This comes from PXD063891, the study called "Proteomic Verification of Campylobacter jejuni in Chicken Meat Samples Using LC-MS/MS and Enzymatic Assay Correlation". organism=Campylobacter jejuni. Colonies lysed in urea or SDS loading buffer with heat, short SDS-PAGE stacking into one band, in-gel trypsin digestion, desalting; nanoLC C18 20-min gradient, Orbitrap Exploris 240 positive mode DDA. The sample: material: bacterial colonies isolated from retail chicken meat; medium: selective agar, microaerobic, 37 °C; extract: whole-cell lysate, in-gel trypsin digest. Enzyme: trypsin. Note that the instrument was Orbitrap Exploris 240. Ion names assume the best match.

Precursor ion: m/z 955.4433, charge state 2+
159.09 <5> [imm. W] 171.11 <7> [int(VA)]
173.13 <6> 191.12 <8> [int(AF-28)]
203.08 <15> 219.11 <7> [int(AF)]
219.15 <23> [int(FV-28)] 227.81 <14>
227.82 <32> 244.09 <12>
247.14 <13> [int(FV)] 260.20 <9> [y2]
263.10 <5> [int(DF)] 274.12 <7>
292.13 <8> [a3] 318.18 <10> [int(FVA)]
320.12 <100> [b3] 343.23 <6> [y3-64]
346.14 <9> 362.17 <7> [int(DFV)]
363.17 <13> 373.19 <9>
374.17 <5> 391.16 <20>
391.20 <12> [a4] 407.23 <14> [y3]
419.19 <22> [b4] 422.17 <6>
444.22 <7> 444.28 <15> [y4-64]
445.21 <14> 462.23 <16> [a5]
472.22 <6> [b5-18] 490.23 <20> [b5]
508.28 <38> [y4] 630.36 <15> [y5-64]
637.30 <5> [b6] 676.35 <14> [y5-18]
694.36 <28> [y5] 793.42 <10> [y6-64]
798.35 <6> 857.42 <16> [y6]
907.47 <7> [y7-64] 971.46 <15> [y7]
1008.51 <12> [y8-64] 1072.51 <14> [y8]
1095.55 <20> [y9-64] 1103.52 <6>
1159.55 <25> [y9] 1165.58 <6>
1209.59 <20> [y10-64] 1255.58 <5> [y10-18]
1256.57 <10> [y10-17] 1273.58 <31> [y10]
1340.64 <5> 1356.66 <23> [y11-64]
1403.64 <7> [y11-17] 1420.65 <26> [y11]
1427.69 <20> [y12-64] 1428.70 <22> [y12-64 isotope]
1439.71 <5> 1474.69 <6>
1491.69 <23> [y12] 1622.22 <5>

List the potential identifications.
GDFVAFNSTNYWTM[+15.9949]IK, 99%

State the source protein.
nitrite reductase (cytochrome; ammonia-forming) (F2N15_05430, A0A6C7UN35), residues 168 to 183; number of other genes with the same peptide: 2.